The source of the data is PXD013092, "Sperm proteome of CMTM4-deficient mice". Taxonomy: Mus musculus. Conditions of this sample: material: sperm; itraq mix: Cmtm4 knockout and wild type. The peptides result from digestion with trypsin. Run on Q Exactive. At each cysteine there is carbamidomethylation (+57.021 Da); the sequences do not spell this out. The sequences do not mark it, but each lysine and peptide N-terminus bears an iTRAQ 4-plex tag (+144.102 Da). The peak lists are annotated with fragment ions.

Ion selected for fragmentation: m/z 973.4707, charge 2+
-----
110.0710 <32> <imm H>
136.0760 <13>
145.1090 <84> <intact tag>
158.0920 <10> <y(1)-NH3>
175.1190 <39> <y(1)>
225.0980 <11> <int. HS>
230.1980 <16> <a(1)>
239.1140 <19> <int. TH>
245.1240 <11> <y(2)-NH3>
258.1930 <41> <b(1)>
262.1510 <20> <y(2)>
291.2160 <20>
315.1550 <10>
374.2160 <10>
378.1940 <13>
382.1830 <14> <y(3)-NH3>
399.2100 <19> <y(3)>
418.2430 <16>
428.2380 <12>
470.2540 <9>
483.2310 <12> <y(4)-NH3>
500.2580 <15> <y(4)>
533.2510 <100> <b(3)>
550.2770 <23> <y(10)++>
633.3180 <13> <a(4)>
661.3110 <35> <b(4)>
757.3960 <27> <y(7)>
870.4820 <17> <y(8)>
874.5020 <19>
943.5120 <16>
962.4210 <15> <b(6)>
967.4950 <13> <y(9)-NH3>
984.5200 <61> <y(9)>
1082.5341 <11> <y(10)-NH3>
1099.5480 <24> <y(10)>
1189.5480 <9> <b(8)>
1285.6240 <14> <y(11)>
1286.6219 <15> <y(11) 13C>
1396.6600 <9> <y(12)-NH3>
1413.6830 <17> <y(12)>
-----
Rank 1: ICDQWDNLGSLTHSR (0.99)
Modifications: only the fixed ones
Elemental formula: C79[13C]3H128N25[15N]O27S
Calculated mass: 1944.9234 Da
Precursor error: +1.8 ppm
Intensity explained: 85%
Bonds covered: 11 of 14
Protein: Alpha-actinin-4 (Actn4, P57780)
Protein positions: 499-513
Precursor neutral mass: 1944.927 Da
Residues the ladder does not order: C2-D3, G9-L11